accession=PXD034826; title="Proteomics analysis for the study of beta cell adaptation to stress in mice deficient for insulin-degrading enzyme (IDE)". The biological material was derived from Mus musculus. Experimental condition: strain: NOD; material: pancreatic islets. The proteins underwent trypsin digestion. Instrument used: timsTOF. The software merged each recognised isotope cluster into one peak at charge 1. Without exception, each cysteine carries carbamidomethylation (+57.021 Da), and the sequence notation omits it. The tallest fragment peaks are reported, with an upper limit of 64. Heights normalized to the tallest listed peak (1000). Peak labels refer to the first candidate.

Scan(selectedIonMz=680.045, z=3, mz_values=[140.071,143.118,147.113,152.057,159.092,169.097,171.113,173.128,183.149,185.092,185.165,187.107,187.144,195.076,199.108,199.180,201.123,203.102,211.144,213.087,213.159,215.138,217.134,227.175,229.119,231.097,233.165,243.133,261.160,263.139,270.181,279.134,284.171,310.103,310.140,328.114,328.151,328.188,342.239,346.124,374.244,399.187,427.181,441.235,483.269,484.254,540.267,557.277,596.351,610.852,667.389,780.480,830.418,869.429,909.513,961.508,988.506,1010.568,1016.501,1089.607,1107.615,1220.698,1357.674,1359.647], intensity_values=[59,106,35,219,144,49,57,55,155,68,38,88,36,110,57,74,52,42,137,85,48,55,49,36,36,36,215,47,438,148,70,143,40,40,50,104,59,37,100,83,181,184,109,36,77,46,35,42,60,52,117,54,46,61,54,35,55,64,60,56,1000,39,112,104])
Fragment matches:
147.113 y_1
284.171 y_2
483.269 y_4
596.351 y_5
667.389 y_6
909.513 y_8
1010.568 y_9
1107.615 y_10
1220.698 y_11
610.852 y_11 2+
231.097 b_2
346.124 b_3
1089.607 y_10-H2O
213.087 b_2-H2O
328.114 b_3-H2O
427.181 b_4-H2O
540.267 b_5-H2O
203.102 a_2
310.140 int PTE-H2O
328.151 int PTE
328.188 int DVL
374.244 int LFL
441.235 int IPTE
First choice: ETDVLFLIPTEIALAQHK
ID confidence: confident, 99%
Formula: C94H152N22O28
Calculated monoisotopic mass: 2037.1146 Da
Intensity explained: 40%
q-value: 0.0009
Protein: Bile salt-activated lipase (Cel, Q64285)
Position in protein: 408-425
Taxon: Mus musculus
Termini: one end was not made by the enzyme
Stretches of unproven order: E1-T2, V4-L7, E11-I12, A15-Q16